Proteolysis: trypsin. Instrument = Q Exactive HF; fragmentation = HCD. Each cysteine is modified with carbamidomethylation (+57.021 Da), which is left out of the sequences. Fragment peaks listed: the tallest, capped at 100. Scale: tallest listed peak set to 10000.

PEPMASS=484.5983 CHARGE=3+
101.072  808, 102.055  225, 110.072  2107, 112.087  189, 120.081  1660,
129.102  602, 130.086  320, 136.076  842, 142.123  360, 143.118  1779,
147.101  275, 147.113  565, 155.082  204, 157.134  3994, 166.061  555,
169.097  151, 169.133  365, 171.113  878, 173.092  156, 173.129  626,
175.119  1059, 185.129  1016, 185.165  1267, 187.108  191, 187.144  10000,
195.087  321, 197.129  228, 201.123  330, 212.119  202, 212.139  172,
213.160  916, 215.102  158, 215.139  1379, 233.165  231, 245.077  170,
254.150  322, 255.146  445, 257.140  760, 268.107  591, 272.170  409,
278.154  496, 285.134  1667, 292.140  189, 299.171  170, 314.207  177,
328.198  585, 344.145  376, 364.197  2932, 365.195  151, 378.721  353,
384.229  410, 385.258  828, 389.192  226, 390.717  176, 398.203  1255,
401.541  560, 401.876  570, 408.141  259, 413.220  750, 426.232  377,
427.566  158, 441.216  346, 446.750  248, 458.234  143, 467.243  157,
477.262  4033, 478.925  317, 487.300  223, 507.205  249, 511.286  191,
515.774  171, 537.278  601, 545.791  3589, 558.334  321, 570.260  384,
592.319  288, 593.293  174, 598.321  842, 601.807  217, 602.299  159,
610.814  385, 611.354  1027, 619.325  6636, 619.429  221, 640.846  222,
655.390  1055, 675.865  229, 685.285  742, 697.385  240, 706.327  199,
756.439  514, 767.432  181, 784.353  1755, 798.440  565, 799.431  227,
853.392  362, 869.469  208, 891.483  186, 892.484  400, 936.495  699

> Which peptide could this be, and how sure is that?
TIFHGERPELPR
Reliability: 0.99

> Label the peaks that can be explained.
187.144 → a2+
619.325 → y10++
477.262 → y8++
545.791 → y9++
364.197 → y9+++
110.072 → immonium H
285.134 → int(FH)
120.081 → immonium F
215.139 → b2+
175.119 → y1+
611.354 → y5+
385.258 → y3+
257.140 → int(FH-CO)
413.220 → y10+++
936.495 → y8-NH3+
537.278 → y9-NH3++
255.146 → y2-NH3+
384.229 → y6++
272.170 → y2+
610.814 → y10-NH3++
195.087 → int(HG)
478.925 → parent-NH3+++
675.865 → y11++
197.129 → b2-H2O+
102.055 → immonium E
112.087 → immonium R-NH3